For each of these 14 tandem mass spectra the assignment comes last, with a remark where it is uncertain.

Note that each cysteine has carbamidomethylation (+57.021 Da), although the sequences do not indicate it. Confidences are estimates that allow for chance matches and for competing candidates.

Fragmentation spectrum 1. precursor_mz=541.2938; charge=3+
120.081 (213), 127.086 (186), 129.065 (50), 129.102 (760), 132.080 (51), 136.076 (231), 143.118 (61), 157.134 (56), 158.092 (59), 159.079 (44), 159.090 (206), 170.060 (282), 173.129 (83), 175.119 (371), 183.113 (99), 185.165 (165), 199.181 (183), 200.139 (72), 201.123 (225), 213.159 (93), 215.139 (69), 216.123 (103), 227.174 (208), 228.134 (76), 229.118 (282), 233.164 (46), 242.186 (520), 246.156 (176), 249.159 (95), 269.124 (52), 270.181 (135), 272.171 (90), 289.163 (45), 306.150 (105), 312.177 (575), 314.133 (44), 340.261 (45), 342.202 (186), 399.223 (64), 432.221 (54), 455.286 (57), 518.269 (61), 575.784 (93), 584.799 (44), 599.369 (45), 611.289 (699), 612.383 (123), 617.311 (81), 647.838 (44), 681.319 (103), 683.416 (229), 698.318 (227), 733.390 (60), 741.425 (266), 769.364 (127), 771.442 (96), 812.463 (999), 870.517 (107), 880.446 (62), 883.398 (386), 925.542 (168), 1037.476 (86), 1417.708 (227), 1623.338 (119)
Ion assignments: nothing assigned
Sequence: unknown

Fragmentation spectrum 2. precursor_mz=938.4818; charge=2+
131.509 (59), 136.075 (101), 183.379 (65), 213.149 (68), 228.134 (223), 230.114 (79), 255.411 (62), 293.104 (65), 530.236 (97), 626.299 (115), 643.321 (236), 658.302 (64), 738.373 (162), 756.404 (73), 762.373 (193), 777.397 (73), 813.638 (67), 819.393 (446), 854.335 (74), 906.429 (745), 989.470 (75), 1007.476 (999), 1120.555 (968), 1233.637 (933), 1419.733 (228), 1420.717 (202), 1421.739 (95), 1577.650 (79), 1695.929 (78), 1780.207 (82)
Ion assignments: nothing assigned
Sequence: unidentified

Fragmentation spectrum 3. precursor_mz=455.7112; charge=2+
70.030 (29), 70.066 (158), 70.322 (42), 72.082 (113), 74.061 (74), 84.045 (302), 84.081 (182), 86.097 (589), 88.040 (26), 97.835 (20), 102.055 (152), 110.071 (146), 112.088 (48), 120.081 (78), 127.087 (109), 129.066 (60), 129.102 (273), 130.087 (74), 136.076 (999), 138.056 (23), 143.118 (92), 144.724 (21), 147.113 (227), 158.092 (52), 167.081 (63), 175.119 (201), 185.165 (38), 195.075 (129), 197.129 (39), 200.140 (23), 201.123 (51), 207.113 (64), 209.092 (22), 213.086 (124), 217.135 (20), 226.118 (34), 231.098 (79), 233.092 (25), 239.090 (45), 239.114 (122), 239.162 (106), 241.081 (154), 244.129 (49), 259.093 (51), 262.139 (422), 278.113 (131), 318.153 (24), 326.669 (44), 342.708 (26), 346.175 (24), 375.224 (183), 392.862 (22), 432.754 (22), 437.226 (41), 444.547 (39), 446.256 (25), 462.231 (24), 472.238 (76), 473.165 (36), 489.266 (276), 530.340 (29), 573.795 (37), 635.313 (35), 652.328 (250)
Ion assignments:
- 84.045: Imm-E-H2O
- 84.081: Imm-K-NH3
- 86.097: Imm-L/I
- 88.040: Imm-D
- 102.055: a1
- 129.102: y1-H2O
- 130.087: y1-NH3
- 136.076: Imm-Y
- 147.113: y1
- 231.098: a2
- 241.081: b2-H2O
- 244.129: y2-H2O
- 259.093: b2
- 262.139: y2
- 278.113: int. YN
- 318.153: y5-NH3(2+)
- 326.669: y5(2+)
- 375.224: y3
- 472.238: y4-NH3
- 489.266: y4
- 652.328: y5
Sequence: EEYNIDK [0.80]; or something else [0.20]

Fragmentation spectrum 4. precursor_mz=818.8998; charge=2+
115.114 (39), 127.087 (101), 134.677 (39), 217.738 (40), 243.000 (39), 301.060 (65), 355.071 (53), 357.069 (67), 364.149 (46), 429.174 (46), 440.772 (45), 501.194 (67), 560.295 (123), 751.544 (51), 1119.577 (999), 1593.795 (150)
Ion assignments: nothing assigned
Sequence: unassigned

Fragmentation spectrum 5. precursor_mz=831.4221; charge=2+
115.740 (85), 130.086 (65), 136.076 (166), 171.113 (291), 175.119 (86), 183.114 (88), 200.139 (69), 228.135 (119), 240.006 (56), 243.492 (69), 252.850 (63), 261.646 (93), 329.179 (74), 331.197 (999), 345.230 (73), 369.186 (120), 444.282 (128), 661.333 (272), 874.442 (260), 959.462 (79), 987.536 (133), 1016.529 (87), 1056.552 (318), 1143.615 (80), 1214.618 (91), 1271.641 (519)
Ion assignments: nothing assigned
Sequence: no reliable match

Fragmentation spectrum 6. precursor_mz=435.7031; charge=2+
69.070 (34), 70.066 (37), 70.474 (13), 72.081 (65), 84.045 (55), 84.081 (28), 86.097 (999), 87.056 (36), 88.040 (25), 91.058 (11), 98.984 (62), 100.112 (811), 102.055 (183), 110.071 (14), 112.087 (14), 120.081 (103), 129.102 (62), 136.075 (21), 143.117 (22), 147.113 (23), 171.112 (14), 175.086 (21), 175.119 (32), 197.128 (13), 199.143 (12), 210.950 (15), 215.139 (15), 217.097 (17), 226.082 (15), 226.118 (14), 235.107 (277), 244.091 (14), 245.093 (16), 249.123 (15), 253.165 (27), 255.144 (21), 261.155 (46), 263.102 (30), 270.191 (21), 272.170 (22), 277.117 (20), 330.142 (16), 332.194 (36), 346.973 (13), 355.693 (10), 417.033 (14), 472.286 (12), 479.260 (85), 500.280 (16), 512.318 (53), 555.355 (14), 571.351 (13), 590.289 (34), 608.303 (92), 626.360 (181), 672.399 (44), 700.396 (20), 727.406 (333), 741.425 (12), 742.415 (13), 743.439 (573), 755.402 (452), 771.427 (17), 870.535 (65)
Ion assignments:
- 84.045: Imm-E-H2O
- 84.081: Imm-K-NH3
- 87.056: Imm-N
- 88.040: a1
- 102.055: Imm-E
- 120.081: Imm-F
- 129.102: y1-H2O
- 147.113: y1
- 235.107: a2
- 245.093: b2-H2O
- 261.155: y2
- 263.102: b2
- 332.194: y3
- 479.260: y4
- 590.289: y5-H2O
- 608.303: y5
Sequence: DFEFANK [0.80]; or something else [0.20]

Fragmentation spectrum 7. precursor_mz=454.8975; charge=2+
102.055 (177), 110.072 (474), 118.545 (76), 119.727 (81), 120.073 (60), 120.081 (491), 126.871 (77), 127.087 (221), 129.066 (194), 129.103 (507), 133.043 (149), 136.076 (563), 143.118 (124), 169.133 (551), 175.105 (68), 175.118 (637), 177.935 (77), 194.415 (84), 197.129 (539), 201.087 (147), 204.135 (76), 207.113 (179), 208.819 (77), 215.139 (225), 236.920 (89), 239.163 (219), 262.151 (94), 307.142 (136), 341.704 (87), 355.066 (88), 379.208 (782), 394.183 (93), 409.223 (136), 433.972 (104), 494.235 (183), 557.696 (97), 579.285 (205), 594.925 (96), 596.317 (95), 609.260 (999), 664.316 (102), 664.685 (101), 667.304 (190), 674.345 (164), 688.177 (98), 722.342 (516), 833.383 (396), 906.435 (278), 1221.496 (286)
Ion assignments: nothing assigned
Sequence: unidentified

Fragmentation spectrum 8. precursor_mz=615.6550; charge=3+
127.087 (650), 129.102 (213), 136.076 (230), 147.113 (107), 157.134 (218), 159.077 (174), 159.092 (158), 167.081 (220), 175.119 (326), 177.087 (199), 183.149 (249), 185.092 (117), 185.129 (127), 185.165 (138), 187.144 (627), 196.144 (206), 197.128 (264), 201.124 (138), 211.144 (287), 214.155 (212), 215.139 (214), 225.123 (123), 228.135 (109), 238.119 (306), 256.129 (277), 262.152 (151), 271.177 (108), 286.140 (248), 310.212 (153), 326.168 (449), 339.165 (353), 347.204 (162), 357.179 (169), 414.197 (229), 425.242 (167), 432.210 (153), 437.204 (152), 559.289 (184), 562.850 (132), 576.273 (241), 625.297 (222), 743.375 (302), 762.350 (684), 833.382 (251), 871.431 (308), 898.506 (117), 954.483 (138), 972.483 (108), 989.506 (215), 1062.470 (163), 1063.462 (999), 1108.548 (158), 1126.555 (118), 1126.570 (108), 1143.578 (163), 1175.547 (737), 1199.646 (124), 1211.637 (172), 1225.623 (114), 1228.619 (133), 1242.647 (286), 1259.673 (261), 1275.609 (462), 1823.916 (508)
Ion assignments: nothing assigned
Sequence: unknown

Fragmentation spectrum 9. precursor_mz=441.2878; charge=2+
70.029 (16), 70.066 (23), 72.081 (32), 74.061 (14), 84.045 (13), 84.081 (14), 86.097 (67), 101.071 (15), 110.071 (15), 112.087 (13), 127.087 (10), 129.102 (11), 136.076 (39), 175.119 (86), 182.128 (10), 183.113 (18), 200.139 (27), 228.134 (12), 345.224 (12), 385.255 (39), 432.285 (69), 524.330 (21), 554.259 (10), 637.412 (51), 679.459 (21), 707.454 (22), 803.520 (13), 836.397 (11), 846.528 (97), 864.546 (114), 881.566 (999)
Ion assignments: nothing assigned
Sequence: unidentified

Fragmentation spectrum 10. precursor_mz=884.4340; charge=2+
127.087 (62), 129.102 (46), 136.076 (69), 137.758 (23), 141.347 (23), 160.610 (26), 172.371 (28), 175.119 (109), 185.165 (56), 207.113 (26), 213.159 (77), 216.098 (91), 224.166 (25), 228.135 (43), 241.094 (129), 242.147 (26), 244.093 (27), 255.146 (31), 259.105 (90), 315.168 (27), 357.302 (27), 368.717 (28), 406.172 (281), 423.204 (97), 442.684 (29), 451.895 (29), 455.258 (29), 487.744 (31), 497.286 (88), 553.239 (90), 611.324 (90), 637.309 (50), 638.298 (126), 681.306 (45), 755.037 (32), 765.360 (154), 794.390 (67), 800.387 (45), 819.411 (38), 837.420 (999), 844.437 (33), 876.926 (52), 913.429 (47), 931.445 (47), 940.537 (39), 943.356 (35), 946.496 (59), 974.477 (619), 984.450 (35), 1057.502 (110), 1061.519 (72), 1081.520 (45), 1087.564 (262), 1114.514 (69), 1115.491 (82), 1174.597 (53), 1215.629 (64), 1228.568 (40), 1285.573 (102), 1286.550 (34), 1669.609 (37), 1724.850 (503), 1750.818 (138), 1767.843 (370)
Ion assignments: nothing assigned
Sequence: no reliable match

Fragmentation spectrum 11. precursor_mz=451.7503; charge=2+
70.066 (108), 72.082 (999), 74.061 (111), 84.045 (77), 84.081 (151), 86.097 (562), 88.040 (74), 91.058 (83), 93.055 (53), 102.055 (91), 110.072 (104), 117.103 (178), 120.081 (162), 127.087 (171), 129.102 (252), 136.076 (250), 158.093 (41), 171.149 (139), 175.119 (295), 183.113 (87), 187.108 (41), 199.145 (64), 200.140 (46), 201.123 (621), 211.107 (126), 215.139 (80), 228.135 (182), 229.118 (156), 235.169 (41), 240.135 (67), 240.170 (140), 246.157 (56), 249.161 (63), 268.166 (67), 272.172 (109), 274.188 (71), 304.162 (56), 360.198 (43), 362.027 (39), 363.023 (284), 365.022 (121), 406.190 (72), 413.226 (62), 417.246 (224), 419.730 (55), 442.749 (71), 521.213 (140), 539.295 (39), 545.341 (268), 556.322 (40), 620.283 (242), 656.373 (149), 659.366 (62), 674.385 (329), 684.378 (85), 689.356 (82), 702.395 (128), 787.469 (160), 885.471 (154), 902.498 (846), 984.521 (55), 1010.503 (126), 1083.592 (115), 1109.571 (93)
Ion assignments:
- 84.045: Imm-E-H2O
- 84.081: Imm-K-NH3
- 86.097: Imm-L/I
- 88.040: a1
- 102.055: Imm-E
- 158.093: y1-NH3
- 175.119: y1
- 201.123: a2
- 211.107: b2-H2O
- 229.118: b2
- 304.162: y2
- 417.246: y3
- 442.749: prec-H2O(2+)
- 545.341: y4
- 656.373: y5-H2O
- 674.385: y5
- 787.469: y6
- 902.498: prec
Sequence: DLEKLER [0.90]; or DIEKLER [0.05]
Precursor error: -0.9 ppm

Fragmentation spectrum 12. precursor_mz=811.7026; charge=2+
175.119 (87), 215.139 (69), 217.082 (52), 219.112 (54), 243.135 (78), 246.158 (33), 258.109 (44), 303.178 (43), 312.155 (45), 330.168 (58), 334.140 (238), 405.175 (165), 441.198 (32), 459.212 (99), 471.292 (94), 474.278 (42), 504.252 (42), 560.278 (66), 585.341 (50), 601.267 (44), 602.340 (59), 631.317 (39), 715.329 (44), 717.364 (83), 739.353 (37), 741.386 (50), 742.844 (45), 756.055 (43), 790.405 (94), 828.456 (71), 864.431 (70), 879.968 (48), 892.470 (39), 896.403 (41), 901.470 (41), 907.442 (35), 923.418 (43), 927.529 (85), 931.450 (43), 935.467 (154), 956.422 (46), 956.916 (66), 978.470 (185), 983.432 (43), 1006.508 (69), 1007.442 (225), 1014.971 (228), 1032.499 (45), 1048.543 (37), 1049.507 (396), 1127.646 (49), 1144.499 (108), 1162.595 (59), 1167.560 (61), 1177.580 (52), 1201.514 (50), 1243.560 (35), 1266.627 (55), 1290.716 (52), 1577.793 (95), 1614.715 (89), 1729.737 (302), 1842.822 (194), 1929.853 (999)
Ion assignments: nothing assigned
Sequence: no peptide assigned

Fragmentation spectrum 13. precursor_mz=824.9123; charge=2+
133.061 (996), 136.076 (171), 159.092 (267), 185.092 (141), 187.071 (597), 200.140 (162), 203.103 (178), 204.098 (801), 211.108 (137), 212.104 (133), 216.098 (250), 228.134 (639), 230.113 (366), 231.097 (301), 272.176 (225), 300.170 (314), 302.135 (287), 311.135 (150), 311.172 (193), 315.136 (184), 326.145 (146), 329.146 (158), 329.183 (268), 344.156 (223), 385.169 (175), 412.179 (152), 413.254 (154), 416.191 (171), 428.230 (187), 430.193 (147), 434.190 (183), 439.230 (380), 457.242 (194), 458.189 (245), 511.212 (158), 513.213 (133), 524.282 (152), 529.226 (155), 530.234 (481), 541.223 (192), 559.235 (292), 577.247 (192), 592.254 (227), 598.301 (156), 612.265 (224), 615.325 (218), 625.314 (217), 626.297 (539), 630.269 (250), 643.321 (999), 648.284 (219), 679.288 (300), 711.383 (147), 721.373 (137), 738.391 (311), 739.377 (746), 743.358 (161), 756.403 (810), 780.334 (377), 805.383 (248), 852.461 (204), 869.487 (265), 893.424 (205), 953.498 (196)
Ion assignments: nothing assigned
Sequence: no peptide assigned

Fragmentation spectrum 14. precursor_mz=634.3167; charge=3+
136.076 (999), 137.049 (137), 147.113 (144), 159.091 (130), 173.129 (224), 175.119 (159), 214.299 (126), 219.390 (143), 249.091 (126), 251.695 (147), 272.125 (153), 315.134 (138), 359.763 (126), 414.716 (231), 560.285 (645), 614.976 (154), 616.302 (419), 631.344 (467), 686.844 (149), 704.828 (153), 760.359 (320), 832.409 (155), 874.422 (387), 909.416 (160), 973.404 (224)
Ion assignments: nothing assigned
Sequence: unknown

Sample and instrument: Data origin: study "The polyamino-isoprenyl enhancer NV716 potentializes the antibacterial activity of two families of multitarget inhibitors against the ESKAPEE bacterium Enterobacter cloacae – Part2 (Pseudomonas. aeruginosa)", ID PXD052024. The biological source of the sample is Pseudomonas aeruginosa BWHPSA046. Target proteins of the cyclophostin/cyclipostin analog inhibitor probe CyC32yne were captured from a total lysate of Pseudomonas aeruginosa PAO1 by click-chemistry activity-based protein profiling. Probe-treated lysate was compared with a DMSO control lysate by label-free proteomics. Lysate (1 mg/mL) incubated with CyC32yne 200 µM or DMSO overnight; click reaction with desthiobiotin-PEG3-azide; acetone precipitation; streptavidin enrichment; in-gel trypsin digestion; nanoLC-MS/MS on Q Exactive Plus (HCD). The protease used was trypsin. MS used: Q Exactive Plus. Note that fragments of known charge are reported as if singly charged.